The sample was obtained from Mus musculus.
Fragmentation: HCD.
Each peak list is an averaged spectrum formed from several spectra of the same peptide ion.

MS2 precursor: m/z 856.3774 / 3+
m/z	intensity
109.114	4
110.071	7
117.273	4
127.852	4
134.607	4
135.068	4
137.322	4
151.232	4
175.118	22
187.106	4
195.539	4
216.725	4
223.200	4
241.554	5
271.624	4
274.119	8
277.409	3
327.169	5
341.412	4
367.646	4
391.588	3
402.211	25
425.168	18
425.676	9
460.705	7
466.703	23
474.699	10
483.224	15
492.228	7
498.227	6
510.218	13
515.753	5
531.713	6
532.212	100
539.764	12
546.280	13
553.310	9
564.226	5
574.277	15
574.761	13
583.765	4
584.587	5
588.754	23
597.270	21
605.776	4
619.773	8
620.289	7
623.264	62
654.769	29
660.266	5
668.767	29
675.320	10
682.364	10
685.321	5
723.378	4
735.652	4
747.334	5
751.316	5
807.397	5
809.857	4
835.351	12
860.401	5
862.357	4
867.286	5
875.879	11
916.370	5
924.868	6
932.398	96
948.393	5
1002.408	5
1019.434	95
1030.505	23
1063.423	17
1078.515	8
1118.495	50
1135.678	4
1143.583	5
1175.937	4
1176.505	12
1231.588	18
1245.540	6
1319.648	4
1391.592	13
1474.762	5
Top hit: (+144.10)-STS(+79.97)PHDVDLC(+57.02)LVSPC(+57.02)EFSHR (likely) / (+144.10)-S(+79.97)TSPHDVDLC(+57.02)LVSPC(+57.02)EFSHR (long shot) / (+144.10)-ST(+79.97)SPHDVDLC(+57.02)LVSPC(+57.02)EFSHR (long shot)
The peaks do not settle the modification site.
Protein's organism: Mus musculus
Interpreted peaks (best match): 175.118 y1+, 546.280 y4+, 675.320 y5+, 835.351 y6+, 932.398 y7+, 466.703 y7++, 1019.434 y8+, 510.218 y8++, 1118.495 y9+, 1231.588 y10+, 1391.592 y11+, 367.646 b5++, 425.168 b6++, 948.393 b7+, 474.699 b7++, 1063.423 b8+, 532.212 b8++, 1176.505 b9+, 588.754 b9++, 668.767 b10++, 1002.408 y8-NH3+, 402.211 b3-H3PO4+, 483.224 b8-H3PO4++, 1078.515 b9-H3PO4+, 539.764 b9-H3PO4++, 619.773 b10-H3PO4++, 187.106 internal-VS, 274.119 internal-LC(+57.02), 110.071 Imm-H, 425.676 b6++ 13C